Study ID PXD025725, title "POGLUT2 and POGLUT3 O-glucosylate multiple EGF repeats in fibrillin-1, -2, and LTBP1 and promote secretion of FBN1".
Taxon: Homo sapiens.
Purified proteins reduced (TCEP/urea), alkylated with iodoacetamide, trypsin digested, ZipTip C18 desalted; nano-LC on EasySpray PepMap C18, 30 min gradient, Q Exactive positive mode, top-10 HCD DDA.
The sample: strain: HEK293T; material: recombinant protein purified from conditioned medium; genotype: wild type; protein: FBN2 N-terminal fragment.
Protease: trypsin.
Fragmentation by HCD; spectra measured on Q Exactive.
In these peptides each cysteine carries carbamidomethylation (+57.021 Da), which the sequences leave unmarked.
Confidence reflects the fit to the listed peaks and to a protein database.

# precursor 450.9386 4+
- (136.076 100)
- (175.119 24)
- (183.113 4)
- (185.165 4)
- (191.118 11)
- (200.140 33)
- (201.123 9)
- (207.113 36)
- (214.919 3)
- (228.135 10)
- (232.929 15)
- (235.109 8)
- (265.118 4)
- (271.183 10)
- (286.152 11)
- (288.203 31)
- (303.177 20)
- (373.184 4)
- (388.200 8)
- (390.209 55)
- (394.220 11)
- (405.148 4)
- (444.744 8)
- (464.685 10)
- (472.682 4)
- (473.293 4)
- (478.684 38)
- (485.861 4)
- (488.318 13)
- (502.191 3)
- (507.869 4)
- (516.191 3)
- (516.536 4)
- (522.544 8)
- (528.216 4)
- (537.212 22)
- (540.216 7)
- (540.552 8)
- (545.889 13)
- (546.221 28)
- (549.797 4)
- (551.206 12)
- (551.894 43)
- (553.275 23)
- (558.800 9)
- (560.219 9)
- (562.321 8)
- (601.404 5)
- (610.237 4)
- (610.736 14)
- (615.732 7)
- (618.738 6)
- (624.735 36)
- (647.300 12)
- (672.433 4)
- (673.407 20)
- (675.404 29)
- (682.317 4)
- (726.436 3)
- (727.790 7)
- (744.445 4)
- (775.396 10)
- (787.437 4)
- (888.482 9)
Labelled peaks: {"175.119": "y1", "303.177": "y2", "390.209": "y3", "553.275": "y4", "682.317": "y5", "727.790": "y11²⁺", "528.216": "y12³⁺", "551.894": "y13³⁺", "478.684": "b8²⁺", "560.219": "b9²⁺", "624.735": "b10²⁺", "286.152": "y2-NH3", "373.184": "y3-NH3", "551.206": "b9-H2O²⁺", "615.732": "b10-H2O²⁺", "191.118": "a2", "136.076": "Imm-Y"}
Top candidate: FAQHGTFEYEYSQR with a calcium ion in place of two protons (+37.947 Da) (unlocalised)
Confidence: 90%
Species: Homo sapiens